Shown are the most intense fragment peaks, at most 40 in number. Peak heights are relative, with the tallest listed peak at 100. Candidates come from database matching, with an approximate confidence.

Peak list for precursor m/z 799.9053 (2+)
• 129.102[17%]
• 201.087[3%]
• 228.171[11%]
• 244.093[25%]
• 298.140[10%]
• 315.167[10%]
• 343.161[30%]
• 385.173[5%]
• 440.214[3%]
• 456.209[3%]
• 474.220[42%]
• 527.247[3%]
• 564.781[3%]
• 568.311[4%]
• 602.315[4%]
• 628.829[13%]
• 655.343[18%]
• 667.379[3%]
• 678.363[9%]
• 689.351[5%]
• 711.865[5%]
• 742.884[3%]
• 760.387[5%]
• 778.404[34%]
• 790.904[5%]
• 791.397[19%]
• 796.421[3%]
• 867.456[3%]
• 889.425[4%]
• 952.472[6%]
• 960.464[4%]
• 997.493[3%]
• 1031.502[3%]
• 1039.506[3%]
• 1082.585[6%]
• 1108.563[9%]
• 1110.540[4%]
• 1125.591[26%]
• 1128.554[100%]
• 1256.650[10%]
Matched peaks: 474.220 is y(5); 602.315 is y(6); 689.351 is y(7); 760.387 is y(8); 889.425 is y(9); 960.464 is y(10); 1031.502 is y(11); 1128.554 is y(12); 564.781 is y(12)^2+; 1256.650 is y(13); 628.829 is y(13)^2+; 678.363 is y(14)^2+; 742.884 is y(15)^2+; 244.093 is b(2); 343.161 is b(3); 568.311 is b(5); 997.493 is b(10); 1125.591 is b(11); 711.865 is b(14)^2+; 456.209 is y(5)-18; 1110.540 is y(12)-18; 1108.563 is b(11)-17; 315.167 is a(3); 790.904 is parent-18^2+; 791.397 is parent-17^2+; 201.087 is internal-AE; 228.171 is internal-VK; 298.140 is internal-PAE; 385.173 is internal-PAES; 440.214 is internal-PAAEA; 527.247 is internal-PAAEAS
Interpretation: (carb)-AEVKPAAEASKPAESA [85%]
Modified residues: carbamylation on the N-terminus
Error: +0.8 ppm
Explained intensity: 80%
Backbone bonds with an ion: 12 of 15
Stretches of unproven order: P12-E14, S15-A16

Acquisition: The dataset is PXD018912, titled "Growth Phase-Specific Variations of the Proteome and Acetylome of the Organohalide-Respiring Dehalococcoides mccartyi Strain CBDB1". Taxon: Dehalococcoides mccartyi CBDB1. Conditions of this sample: strain: CBDB1; material: cells; medium: carbonate-buffered synthetic medium with acetate, hydrogen and 1,2,3-trichlorobenzene. Proteins were subjected to digestion with trypsin.